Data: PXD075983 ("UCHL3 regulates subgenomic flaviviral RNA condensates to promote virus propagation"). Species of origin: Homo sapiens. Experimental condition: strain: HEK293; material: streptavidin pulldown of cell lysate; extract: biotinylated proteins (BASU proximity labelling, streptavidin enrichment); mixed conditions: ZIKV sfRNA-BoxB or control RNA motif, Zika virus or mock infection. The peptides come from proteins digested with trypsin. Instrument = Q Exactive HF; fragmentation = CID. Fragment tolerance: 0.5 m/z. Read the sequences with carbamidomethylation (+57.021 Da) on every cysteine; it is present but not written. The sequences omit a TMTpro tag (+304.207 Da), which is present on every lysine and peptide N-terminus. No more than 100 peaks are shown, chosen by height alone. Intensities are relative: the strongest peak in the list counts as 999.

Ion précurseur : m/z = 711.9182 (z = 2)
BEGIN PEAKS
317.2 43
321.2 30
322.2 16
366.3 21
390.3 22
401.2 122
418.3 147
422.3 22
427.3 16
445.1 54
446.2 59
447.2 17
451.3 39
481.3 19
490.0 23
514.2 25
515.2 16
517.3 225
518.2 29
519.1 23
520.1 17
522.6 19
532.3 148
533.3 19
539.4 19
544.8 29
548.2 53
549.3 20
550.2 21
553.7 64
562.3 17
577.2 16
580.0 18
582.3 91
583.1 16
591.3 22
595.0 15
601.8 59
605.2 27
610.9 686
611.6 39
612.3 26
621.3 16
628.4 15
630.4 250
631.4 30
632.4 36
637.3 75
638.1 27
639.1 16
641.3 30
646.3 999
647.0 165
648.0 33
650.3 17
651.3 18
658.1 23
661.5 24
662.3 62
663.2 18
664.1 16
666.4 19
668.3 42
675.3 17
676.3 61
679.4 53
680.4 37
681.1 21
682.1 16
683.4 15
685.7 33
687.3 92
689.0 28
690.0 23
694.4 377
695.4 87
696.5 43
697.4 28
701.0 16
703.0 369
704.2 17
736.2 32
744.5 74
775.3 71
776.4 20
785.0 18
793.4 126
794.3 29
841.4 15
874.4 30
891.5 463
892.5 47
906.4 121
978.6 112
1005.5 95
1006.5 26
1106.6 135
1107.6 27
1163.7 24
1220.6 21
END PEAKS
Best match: IVLGGFSQGGAL
Estimated confidence: confident, 99%
Modifications: only the fixed ones
Elemental formula: C59[13C]7H108N14[15N]2O18
Theoretical neutral mass: 1421.8203 Da
Precursor error: +1.1 ppm
Bonds covered: 10 of 11
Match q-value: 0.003
Residues the ladder does not order: A11-L12
Peaks accounted for:
  317.2 y4
  445.1 y5 +Q
  532.3 y6 +S
  679.4 y7 +F
  793.4 y9 +GG
  906.4 y10 +L
  1005.5 y11 +V
  418.3 b1 +I
  517.3 b2 +V
  630.4 b3 +L
  687.3 b4 +G
  744.5 b5 +G
  891.5 b6 +F
  978.6 b7 +S
  1106.6 b8 +Q
  1163.7 b9 +G
  1220.6 b10 +G
  514.2 y6-H2O
  662.3 y7-NH3
  775.3 y9-H2O
  612.3 b3-H2O
  390.3 a1
  703.0 parent-H2O 2+
  518.2 b2 iso1
  533.3 y6 iso1
  631.4 b3 iso1
  663.2 y7-NH3 iso1
  794.3 y9 iso1
  892.5 b6 iso1
  1006.5 y11 iso1
  1107.6 b8 iso1